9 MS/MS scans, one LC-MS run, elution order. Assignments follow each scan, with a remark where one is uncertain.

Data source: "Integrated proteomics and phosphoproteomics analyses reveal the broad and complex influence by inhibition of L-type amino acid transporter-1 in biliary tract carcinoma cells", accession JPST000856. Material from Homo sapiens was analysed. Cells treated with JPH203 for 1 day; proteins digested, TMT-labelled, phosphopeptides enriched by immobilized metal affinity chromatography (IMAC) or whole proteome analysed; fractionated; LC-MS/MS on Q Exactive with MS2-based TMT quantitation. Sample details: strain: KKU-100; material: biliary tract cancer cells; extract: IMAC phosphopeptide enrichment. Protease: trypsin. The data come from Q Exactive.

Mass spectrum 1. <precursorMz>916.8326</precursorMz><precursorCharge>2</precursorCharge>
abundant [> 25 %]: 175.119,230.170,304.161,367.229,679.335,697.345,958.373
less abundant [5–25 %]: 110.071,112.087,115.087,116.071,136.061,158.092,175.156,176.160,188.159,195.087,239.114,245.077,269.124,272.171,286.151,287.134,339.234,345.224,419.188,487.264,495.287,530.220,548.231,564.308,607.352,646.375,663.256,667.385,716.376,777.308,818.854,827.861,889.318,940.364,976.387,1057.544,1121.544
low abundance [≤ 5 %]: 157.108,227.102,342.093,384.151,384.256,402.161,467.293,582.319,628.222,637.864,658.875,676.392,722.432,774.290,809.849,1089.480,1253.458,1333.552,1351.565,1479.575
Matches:
- (tmt)-HQS(ph)DPS(ph)EDEDER: almost certain
Marked peaks: H immonium at 110.071; R-NH3 immonium at 112.087; y1-H2O+ at 157.108; y1-NH3+ at 158.092; y1+ at 175.119; whole tag at 230.170; int ED at 245.077; y2-H2O+ at 286.151; y2-NH3+ at 287.134; y2+ at 304.161; a1+ at 339.234; b1+ at 367.229; y3-NH3+ at 402.161; y3+ at 419.188; a2+ at 467.293; b2+ at 495.287; y4-H2O+ at 530.220; y4+ at 548.231; b3-H3PO4+ at 564.308; y5+ at 663.256; b4-H3PO4+ at 679.335; y6-H2O+ at 774.290; b4+ at 777.308; y8-H3PO4+ at 958.373

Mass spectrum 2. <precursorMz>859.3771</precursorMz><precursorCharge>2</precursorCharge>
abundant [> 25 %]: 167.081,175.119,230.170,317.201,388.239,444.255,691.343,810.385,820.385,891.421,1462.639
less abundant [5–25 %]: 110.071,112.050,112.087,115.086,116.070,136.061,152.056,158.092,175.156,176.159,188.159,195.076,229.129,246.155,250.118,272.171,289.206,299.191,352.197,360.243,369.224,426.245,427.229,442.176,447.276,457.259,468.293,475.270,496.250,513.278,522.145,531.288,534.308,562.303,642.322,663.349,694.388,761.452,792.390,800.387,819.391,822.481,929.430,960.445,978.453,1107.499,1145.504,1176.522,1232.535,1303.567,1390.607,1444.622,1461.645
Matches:
- (tmt)-SASSEEASES(ph)PTAR: almost certain
Marked peaks: R-NH3 immonium at 112.087; y1-NH3+ at 158.092; y1+ at 175.119; y2-NH3+ at 229.129; whole tag at 230.170; y2+ at 246.155; a1+ at 289.206; b1+ at 317.201; a2+ at 360.243; b2+ at 388.239; y4-H2O+ at 426.245; y4-NH3+ at 427.229; y4+ at 444.255; a3+ at 447.276; b3-H2O+ at 457.259; b3+ at 475.270; y5-H3PO4+ at 513.278; a4+ at 534.308; b4+ at 562.303; y6-H3PO4+ at 642.322; a5+ at 663.349; b5+ at 691.343; a6+ at 792.390; y8-H3PO4+ at 800.387; parent-H3PO4++ at 810.385; b6+ at 820.385; b7+ at 891.421; y9-H3PO4+ at 929.430; b8-H2O+ at 960.445; b8+ at 978.453; b9+ at 1107.499; y11-H3PO4+ at 1145.504; b10-H3PO4+ at 1176.522; y12-H3PO4+ at 1232.535; y13-H3PO4+ at 1303.567

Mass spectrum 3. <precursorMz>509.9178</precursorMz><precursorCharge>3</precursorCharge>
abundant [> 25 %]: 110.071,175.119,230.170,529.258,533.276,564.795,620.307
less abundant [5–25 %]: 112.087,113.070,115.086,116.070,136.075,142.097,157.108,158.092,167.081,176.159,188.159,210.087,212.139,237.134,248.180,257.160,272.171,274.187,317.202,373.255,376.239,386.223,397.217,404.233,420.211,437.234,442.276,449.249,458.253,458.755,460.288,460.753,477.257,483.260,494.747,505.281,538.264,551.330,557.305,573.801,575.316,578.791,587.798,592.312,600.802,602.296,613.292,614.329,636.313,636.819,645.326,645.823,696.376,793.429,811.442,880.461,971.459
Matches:
- (tmt)-SSESPRDS(ph)VVR: highly likely
Marked peaks: R-NH3 immonium at 112.087; y1-H2O+ at 157.108; y1-NH3+ at 158.092; y1+ at 175.119; whole tag at 230.170; y2-NH3+ at 257.160; y2+ at 274.187; b1+ at 317.202; y3+ at 373.255; a2+ at 376.239; b2-H2O+ at 386.223; b2+ at 404.233; b6++ at 437.234; y4-H3PO4+ at 442.276; y8-H3PO4++ at 449.249; parent-H3PO4+++ at 477.257; b7++ at 494.747; a3+ at 505.281; b8-H3PO4++ at 529.258; b3+ at 533.276; y5-H3PO4+ at 557.305; b9-H3PO4++ at 578.791; a4+ at 592.312; b4-H2O+ at 602.296; b4+ at 620.307; b7-NH3+ at 971.459

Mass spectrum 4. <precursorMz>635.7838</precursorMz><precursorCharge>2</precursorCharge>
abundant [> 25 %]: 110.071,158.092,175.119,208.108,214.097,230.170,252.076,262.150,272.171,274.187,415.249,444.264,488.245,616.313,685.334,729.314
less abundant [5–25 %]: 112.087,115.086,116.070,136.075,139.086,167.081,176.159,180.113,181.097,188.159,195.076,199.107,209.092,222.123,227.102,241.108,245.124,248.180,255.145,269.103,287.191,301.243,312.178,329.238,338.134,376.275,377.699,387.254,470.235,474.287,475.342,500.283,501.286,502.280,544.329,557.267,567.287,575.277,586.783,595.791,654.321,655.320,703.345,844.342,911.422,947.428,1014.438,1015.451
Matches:
- (tmt)-VDGDS(ph)PESR: highly likely
Marked peaks: R-NH3 immonium at 112.087; y1-NH3+ at 158.092; y1+ at 175.119; whole tag at 230.170; y2-NH3+ at 245.124; y2+ at 262.150; a1+ at 301.243; b1+ at 329.238; b2+ at 444.264; y4-H2O+ at 470.235; y4+ at 488.245; b3+ at 501.286; y5-H3PO4+ at 557.267; b4+ at 616.313; b5-H3PO4+ at 685.334; y7-H3PO4+ at 729.314; y8-H3PO4+ at 844.342; b7-H3PO4+ at 911.422

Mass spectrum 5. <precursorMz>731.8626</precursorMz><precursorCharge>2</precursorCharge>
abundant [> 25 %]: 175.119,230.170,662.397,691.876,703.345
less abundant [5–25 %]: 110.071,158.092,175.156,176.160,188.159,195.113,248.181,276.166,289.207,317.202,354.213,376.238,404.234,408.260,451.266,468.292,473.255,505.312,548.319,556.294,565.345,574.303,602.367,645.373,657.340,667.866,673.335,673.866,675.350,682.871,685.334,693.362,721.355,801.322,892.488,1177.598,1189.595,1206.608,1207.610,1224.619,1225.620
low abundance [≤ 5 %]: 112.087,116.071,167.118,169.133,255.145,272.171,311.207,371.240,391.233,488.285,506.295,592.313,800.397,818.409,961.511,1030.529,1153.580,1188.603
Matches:
- (tmt)-SSS(ph)TEPPPPVR: almost certain
Marked peaks: R-NH3 immonium at 112.087; y1-NH3+ at 158.092; int PP-CO at 167.118; y1+ at 175.119; int PP at 195.113; whole tag at 230.170; a1+ at 289.207; b1+ at 317.202; y3-NH3+ at 354.213; y3+ at 371.240; a2+ at 376.238; int PPPV at 391.233; b2+ at 404.234; y4-NH3+ at 451.266; y4+ at 468.292; b3-H3PO4+ at 473.255; int PPPPV at 488.285; y5-NH3+ at 548.319; y5+ at 565.345; b4-H3PO4+ at 574.303; y6-NH3+ at 645.373; y6+ at 662.397; parent-H3PO4++ at 682.871; b5-H3PO4+ at 703.345; b6-H3PO4+ at 800.397; b5+ at 801.322; y8+ at 892.488; y9-H3PO4+ at 961.511

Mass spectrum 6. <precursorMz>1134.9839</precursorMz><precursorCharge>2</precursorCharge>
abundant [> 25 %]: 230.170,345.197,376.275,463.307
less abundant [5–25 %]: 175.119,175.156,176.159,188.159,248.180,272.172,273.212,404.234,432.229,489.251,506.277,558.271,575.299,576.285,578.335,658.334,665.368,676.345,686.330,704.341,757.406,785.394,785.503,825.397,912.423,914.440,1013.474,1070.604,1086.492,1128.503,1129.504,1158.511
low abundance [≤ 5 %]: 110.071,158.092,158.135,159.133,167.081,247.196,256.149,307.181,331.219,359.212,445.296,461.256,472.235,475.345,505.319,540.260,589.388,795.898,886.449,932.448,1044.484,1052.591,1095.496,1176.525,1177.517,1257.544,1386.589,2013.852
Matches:
- (tmt)-DSGS(ph)QVEEDTSC(cam)SDSK(tmt): almost certain
Marked peaks: whole tag at 230.170; b1+ at 345.197; y1+ at 376.275; a2+ at 404.234; b2+ at 432.229; y2-H2O+ at 445.296; a3+ at 461.256; y2+ at 463.307; b3+ at 489.251; b4-H3PO4+ at 558.271; y3+ at 578.335; y4+ at 665.368; b5-H3PO4+ at 686.330; b6-H3PO4+ at 785.394; y5+ at 825.397; y6+ at 912.423; b7-H3PO4+ at 914.440; y7+ at 1013.474; y8+ at 1128.503; y8+ M+1 at 1129.504; b9-H3PO4+ at 1158.511; y9+ at 1257.544; y10+ at 1386.589

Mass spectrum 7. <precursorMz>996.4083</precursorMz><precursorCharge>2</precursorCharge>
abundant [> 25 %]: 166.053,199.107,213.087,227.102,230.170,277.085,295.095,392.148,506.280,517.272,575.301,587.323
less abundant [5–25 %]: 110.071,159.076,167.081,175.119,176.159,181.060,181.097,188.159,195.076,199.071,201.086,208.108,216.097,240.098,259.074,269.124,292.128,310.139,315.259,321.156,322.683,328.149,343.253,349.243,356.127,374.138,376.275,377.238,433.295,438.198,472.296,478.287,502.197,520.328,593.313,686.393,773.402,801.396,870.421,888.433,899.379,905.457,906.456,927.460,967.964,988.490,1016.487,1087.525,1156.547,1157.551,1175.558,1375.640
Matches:
- (tmt)-FES(ph)PESQASAEQPEM(ox): almost certain
Marked peaks: y1+ at 166.053; whole tag at 230.170; y2-H2O+ at 277.085; y2+ at 295.095; y3-CH4SO+ at 328.149; a1+ at 349.243; y3-H2O+ at 374.138; b1+ at 377.238; y3+ at 392.148; a2+ at 478.287; y4-H2O+ at 502.197; b2+ at 506.280; b3-H3PO4+ at 575.301; b5-H3PO4+ at 801.396; b6-H3PO4+ at 888.433; b5+ at 899.379; b7-H3PO4+ at 1016.487; b8-H3PO4+ at 1087.525

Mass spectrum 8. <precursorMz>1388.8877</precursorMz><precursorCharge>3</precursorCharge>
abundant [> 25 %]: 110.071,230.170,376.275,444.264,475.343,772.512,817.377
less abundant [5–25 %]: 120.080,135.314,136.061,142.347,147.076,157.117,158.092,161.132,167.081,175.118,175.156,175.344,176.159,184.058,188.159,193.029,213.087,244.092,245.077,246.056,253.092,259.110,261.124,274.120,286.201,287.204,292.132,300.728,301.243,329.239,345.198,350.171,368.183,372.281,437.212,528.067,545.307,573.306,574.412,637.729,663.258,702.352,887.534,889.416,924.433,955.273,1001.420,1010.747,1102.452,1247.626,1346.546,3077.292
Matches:
- (tmt)-VDEEDS(ph)DEESHHDEM(ox)S(ph)EQEEELEDDPTVVK(tmt): more likely than not
- (tmt)-VDEEDS(ph)DEES(ph)HHDEM(ox)SEQEEELEDDPTVVK(tmt): less likely
- (tmt)-VDEEDSDEES(ph)HHDEM(ox)S(ph)EQEEELEDDPTVVK(tmt): less likely
The peaks do not settle the modification site.
Marked peaks (best match): H immonium at 110.071; int DP at 213.087; whole tag at 230.170; int DE at 245.077; int HD at 253.092; a1+ at 301.243; b1+ at 329.239; y1+ at 376.275; b2+ at 444.264; y2+ at 475.343; a3+ at 545.307; b3+ at 573.306; y3+ at 574.412; b4+ at 702.352; y5+ at 772.512; b5+ at 817.377; y6+ at 887.534; b7-H3PO4+ at 1001.420; b10-H3PO4+ at 1346.546

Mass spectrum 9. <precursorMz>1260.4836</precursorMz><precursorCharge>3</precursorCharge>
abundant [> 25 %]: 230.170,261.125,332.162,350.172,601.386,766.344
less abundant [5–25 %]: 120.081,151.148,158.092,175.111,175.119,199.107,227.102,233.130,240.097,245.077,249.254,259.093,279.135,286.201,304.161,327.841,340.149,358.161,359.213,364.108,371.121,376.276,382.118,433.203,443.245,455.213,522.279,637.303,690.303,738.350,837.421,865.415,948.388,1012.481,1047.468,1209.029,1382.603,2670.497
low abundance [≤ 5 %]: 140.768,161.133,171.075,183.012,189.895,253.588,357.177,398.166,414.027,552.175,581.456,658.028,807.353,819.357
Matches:
- (tmt)-YEDEVFGDS(ph)EPELDEES(ph)EDEVEEEQEER: highly likely
Marked peaks: F immonium at 120.081; y1-NH3+ at 158.092; y1+ at 175.119; whole tag at 230.170; y2+ at 304.161; int ELD-H2O at 340.149; int ELD at 358.161; y3+ at 433.203; int PELD at 455.213; b2+ at 522.279; b3+ at 637.303; y5+ at 690.303; a4+ at 738.350; b4+ at 766.344; a5+ at 837.421; b5+ at 865.415; y7+ at 948.388; b6+ at 1012.481; y8+ at 1047.468; b10-H3PO4+ at 1382.603